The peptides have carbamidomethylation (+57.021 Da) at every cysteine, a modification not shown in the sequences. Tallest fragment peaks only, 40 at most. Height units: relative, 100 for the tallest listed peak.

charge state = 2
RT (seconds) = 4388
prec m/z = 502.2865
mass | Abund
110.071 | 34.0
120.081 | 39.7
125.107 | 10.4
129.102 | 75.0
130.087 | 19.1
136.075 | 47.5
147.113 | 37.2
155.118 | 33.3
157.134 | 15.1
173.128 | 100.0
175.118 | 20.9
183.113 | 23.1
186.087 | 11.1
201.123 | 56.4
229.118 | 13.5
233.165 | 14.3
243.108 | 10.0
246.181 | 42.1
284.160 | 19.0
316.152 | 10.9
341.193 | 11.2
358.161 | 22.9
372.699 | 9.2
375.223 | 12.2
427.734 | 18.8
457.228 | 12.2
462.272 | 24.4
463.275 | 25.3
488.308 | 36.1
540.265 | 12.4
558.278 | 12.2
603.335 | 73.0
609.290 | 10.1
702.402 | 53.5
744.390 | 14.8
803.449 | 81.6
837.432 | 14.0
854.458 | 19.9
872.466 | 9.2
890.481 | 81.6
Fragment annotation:
  173.128 a(2)
  803.449 y(7)
  890.481 y(8)
  129.102 y(1)-H2O
  603.335 y(5)
  201.123 b(2)
  702.402 y(6)
  246.181 y(2)
  147.113 y(1)
  488.308 y(4)
  183.113 b(2)-H2O
  358.161 internal DLE
  130.087 y(1)-NH3
  284.160 b(3)-H2O
  229.118 internal DL
  375.223 y(3)
  457.228 internal VDLE
  316.152 internal TVD
  872.466 y(8)-H2O
Sequences that fit:
  LSTVDLEVK, probability 0.99
PTMs: none
Formula: C44H78N10O16
Error: -1.3 ppm
Matched intensity: 66%
Neutral mass: 1002.558 Da
Order not shown by the fragments: none

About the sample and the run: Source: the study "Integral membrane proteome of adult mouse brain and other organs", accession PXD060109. This sample is of Mus musculus origin. Conditions of this sample: genotype: wild type; material: intestine; extract: integral membrane fraction (carbonate-extracted); time: adult. Peptides were generated by digestion with trypsin.